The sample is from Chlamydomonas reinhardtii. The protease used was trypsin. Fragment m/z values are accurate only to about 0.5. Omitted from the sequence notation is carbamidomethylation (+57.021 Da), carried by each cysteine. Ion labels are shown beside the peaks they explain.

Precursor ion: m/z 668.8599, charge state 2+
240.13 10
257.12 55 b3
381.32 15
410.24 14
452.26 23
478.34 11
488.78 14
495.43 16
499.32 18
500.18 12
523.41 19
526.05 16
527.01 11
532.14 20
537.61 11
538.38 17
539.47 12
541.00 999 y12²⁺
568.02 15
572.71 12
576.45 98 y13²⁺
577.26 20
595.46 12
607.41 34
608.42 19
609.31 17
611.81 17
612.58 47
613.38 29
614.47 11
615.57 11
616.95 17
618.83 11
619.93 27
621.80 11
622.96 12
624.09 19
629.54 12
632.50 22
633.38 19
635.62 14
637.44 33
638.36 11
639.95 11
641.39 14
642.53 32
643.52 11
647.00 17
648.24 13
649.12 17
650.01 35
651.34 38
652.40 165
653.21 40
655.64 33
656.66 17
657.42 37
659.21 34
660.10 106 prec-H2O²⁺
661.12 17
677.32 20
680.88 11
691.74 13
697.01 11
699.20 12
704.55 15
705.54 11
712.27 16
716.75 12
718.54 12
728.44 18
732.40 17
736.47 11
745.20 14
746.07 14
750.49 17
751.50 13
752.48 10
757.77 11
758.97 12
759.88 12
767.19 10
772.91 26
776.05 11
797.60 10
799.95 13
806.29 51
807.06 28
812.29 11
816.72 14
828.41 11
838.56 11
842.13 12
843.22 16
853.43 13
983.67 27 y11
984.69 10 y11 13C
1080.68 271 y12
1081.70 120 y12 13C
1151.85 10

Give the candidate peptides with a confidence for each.
NAAPPASGTAGPVVK
ID confidence: very high

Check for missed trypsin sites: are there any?
No missed cleavages.

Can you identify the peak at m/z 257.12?
m/z 257.12 is due to b3, that is, the first 3 residues (NAA), charge 1+.

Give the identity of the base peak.
m/z 541.00 is identified as y12²⁺, representing the last 12 residues (PPASGTAGPVVK), charge 2+.